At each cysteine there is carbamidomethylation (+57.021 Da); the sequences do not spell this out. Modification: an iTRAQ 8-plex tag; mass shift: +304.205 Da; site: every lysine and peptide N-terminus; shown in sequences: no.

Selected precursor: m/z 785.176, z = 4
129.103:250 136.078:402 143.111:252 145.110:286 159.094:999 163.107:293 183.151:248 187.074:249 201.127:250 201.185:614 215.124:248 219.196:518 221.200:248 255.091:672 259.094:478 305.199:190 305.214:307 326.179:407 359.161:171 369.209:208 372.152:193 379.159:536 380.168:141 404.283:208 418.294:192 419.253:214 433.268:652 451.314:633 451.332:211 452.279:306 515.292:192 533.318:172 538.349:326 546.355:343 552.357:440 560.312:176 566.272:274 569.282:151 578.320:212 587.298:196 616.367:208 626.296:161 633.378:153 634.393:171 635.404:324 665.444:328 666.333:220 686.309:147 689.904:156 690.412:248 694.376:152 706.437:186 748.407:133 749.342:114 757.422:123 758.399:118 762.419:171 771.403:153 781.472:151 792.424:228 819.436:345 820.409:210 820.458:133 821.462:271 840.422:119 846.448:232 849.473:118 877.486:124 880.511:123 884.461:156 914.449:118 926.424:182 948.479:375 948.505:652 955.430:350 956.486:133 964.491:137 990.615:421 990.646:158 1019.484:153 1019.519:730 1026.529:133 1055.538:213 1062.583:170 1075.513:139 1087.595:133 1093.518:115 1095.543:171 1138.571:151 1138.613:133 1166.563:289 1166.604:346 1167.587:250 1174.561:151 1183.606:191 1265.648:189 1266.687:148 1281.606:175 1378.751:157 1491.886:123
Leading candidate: QLSGEEAFVLWDTYGFPIDLTK - confident
PTMs: only the fixed ones; Molecular formula: C133[13C]14H221N31[15N]2O42; Calculated monoisotopic mass: 3136.6582 Da; Bonds covered: 14 of 21; Taxon: Arachis hypogaea; Order not fixed by the main ion series: W11-F16, P17-D19
Identified fragments: imm Y at 136.078, imm W at 159.094, b1 at 433.268, y1 at 451.314, b2 at 546.355, y2 at 552.357, b3-NH3 at 616.367, b3 at 633.378, y3 at 665.444, b4 at 690.412, b5 at 819.436, b6 at 948.505, y6 at 990.615, b7 at 1019.519, b8 at 1166.604, b9 at 1265.648, b10 at 1378.751

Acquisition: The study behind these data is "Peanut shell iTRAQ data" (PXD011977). Sample: Arachis hypogaea. Experimental condition: run type: fraction series; material: shell; extract: high-pH reversed-phase peptide fraction; itraq channels: mixed treatment conditions. Proteins were digested with trypsin. These spectra were measured on TripleTOF 5600.